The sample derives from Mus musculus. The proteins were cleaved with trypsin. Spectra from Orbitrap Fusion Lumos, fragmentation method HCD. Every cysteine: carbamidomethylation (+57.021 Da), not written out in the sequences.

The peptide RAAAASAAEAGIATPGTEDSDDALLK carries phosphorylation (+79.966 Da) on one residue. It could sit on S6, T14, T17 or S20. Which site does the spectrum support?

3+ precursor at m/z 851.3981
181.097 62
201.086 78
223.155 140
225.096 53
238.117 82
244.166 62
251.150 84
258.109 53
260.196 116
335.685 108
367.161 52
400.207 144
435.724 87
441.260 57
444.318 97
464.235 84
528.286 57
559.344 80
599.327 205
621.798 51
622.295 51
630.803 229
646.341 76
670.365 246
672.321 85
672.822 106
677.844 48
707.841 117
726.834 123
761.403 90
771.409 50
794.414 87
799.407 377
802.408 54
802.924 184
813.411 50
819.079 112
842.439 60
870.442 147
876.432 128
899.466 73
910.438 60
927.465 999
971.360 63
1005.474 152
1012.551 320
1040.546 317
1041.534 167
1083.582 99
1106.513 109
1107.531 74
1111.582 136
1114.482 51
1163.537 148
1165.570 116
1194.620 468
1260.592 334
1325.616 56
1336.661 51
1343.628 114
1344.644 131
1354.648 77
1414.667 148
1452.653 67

With the modification on T14 there is a fit to y12++ at 630.803, y11 at 1163.537 and y12 at 1260.592; with it on T17 there is not. Agreement with y12++ at 630.803, y9 at 1005.474 and y12 at 1260.592 is found for T14 but not for S20. The modification must be on T14, not on S6, to fit b9 at 799.407, b11 at 927.465 and b12 at 1040.546. Site = T14; peptide = RAAAASAAEAGIAT(ph)PGTEDSDDALLK.

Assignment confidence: 0.99
Explained peaks: 260.20 (y2) | 444.32 (y4) | 559.34 (y5) | 761.40 (y7) | 876.43 (y8) | 1005.47 (y9) | 1106.51 (y10) | 1163.54 (y11) | 1260.59 (y12) | 630.80 (y12++) | 441.26 (b5) | 528.29 (b6) | 599.33 (b7) | 670.37 (b8) | 335.69 (b8++) | 799.41 (b9) | 400.21 (b9++) | 870.44 (b10) | 435.72 (b10++) | 927.47 (b11) | 464.24 (b11++) | 1040.55 (b12) | 1111.58 (b13) | 621.80 (y12-H2O++) | 622.30 (y12-NH3++) | 1343.63 (y13-H3PO4) | 672.32 (y13-H3PO4++) | 1414.67 (y14-H3PO4) | 707.84 (y14-H3PO4++) | 910.44 (b11-NH3) | 1194.62 (b14-H3PO4) | 646.34 (b15-H3PO4++) | 771.41 (a9) | 899.47 (a11) | 1012.55 (a12) | 1083.58 (a13) | 201.09 (AE internal) | 258.11 (EAG internal) | 672.82 (y13-H3PO4++ M+1)